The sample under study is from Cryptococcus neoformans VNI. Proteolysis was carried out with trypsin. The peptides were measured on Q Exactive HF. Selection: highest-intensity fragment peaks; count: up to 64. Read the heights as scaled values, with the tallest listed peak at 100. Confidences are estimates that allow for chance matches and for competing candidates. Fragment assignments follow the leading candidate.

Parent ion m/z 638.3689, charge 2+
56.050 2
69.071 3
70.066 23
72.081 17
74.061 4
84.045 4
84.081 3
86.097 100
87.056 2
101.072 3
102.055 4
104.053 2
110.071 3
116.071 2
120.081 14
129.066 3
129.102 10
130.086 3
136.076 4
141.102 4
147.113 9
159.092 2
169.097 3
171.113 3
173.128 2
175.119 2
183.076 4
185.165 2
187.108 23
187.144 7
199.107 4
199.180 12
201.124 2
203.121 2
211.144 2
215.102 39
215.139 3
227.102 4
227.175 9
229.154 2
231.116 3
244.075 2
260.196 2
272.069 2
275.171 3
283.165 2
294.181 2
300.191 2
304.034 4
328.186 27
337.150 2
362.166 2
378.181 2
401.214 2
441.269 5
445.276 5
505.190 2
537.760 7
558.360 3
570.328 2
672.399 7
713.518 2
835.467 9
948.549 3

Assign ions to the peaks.
147.11 [y1 +K]; 275.17 [y3 +GA]; 445.28 [y5 +GL]; 558.36 [y6 +L]; 672.40 [y7 +N]; 835.47 [y8 +Y]; 948.55 [y9 +L]; 215.10 [b2 +DV]; 328.19 [b3 +I]; 441.27 [b4 +L]; 129.10 [y1-H2O]; 130.09 [y1-NH3]; 201.12 [y2-NH3]; 187.11 [a2]; 300.19 [a3]; 101.07 [internal GA-CO]; 129.07 [internal GA]; 171.11 [internal LG]; 199.18 [internal IL-CO]; 227.18 [internal IL]; 72.08 [imm. V]; 84.08 [imm. K-NH3]; 86.10 [imm. L/I]; 87.06 [imm. N]; 136.08 [imm. Y]

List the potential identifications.
* DVILYNLGLGAK	high

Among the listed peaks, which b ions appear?
b2, b3 and b4.

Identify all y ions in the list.
y1, y3, y5, y6, y7, y8 and y9.

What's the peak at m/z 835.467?
That's y8 at m/z 835.467, in other words the last 8 residues (YNLGLGAK), charge 1+.

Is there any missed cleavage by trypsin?
Zero.